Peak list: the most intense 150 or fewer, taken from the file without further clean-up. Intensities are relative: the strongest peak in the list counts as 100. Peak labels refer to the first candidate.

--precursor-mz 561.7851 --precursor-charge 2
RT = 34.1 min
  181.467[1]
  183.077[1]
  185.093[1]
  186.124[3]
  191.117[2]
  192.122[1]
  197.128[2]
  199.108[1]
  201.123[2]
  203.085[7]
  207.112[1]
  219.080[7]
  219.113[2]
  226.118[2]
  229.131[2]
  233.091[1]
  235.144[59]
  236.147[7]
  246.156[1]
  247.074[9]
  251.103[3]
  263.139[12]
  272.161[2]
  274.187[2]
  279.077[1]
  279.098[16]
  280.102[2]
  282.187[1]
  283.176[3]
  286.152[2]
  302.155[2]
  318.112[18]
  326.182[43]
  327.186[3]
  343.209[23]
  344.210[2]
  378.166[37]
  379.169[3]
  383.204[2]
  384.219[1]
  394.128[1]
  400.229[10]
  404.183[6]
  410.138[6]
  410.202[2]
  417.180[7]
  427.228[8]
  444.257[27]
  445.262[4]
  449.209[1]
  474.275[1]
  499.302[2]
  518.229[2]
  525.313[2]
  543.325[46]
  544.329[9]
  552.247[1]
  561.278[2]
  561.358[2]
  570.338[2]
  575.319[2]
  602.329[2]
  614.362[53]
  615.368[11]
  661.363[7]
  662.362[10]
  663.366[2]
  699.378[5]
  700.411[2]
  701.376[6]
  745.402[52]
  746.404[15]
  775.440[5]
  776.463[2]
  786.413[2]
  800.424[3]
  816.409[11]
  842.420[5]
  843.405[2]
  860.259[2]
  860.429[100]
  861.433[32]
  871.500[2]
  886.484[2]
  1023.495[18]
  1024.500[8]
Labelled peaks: y2 +AR at 246.16 | y3 +P at 343.21 | y4 +T at 444.26 | y5 +V at 543.33 | y6 +A at 614.36 | y7 +M at 745.40 | y8 +D at 860.43 | y9 +Y at 1023.50 | b2 +VY at 263.14 | b3 +D at 378.17 | y2-NH3 at 229.13 | y3-NH3 at 326.18 | y4-NH3 at 427.23 | y5-H2O at 525.31 | y8-H2O at 842.42 | y8-NH3 at 843.41 | a2 at 235.14 | internal TP at 199.11 | internal VT at 201.12 | internal MA at 203.09 | internal DM-CO at 219.08 | internal DM at 247.07 | internal YD-CO at 251.10 | internal AVT at 272.16 | internal YD at 279.10 | internal MAV at 302.16 | internal DMA at 318.11 | internal YDM at 410.14 | internal DMAV at 417.18 | a2 isotope at 236.15 | internal YD isotope at 280.10 | y3-NH3 isotope at 327.19 | y3 isotope at 344.21 | b3 isotope at 379.17 | y4 isotope at 445.26 | y5 isotope at 544.33 | y6 isotope at 615.37 | y7 isotope at 746.40 | y8 isotope at 861.43 | y9 isotope at 1024.50
Suggested sequence: VYDMAVTPAR 99%
Modified residues: none | Chemical formula: C49H79N13O15S | Backbone bonds with an ion: 8 of 9 | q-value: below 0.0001 | Source protein: Paraflagellar rod component (LMXM_36_4780, E9ATR2) | Precursor neutral mass: 1121.556 Da

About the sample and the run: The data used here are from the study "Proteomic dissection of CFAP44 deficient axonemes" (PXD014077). Taxon: Leishmania mexicana MHOM/GT/2001/U1103. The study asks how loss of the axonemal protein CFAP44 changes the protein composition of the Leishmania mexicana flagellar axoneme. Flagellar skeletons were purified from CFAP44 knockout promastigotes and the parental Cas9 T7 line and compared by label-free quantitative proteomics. Conditions of this sample: strain: MHOM/GT/2001/U1103 Cas9 T7; material: flagellar skeletons (axonemes) of promastigotes; genotype: parental (Cas9 T7); extract: detergent- and salt-insoluble flagellar skeleton fraction. The digest was prepared with trypsin. Instrument: Q Exactive, HCD.